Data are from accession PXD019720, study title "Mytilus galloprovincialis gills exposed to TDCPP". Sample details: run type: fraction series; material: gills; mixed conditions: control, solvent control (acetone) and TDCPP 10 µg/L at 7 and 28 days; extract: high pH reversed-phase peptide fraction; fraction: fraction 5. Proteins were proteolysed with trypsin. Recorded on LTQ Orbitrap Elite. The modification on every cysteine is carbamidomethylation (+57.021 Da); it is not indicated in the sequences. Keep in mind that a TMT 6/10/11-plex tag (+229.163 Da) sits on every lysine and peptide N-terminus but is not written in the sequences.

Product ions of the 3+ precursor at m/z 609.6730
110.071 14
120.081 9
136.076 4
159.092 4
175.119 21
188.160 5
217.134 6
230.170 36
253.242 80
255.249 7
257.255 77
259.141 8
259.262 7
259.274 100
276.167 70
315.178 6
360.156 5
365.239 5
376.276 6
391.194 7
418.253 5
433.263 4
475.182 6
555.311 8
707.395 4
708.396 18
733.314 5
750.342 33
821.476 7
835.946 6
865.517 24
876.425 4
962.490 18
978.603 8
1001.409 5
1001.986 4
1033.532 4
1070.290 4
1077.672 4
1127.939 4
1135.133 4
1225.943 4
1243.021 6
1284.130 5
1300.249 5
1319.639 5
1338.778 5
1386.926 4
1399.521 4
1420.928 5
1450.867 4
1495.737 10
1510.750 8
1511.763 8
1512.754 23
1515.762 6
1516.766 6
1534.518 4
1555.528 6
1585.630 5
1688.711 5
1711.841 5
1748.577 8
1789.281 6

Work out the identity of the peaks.
| m/z | ion |
|---|---|
| 175.119 | y1 |
| 276.167 | y2 |
| 391.194 | y3 |
| 750.342 | y6 |
| 962.490 | y8 |
| 865.517 | b3 |
| 433.263 | b3²⁺ |
| 978.603 | b4 |
| 1077.672 | b5 |
| 259.141 | y2-NH3 |
| 733.314 | y6-NH3 |
| 365.239 | a1 |
| 360.156 | PFD internal |
| 475.182 | PFDD internal |
| 120.081 | immonium F |
| 136.076 | immonium Y |
| 230.170 | cleaved tag |

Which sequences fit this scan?
1. YKDIVPFDDTR - almost certain